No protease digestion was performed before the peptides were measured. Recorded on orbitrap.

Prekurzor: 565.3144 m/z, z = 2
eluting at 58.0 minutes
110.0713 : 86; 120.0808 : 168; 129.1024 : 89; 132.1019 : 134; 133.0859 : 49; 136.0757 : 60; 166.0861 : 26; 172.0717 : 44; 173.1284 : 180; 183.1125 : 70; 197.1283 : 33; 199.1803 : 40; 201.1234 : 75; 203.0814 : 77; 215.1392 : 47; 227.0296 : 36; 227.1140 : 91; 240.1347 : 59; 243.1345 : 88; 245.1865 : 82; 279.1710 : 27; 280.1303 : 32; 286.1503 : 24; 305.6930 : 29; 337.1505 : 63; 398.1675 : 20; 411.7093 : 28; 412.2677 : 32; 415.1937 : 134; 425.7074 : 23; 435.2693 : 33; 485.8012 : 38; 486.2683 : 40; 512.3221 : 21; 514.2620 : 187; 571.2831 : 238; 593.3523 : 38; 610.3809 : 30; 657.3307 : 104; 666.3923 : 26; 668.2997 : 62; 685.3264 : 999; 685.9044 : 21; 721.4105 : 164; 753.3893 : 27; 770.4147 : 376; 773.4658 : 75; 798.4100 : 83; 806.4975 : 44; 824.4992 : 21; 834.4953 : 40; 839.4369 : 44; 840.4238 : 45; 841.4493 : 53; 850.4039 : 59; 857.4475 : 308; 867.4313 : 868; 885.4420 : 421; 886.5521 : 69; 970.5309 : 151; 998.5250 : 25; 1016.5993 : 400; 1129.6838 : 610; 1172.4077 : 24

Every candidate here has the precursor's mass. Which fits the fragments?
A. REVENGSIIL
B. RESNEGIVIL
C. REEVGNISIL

Choice C (REEVGNISIL). Matched ions (b and y): 7 for A, 6 for B and 10 for C.

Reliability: confident
Explained peaks: y1 = 132.1019, int GN = 172.0717, int IS-CO = 173.1284, int IS-H2O = 183.1125, int IS = 201.1234, y2 = 245.1865, b2 = 286.1503, b3-NH3 = 398.1675, b3 = 415.1937, a4 = 486.2683, b4 = 514.2620, b5 = 571.2831, a6 = 657.3307, b6-NH3 = 668.2997, b6 = 685.3264, a7 = 770.4147, b7 = 798.4100, a8 = 857.4475, b8-H2O = 867.4313, b8 = 885.4420, a9 = 970.5309, b9 = 998.5250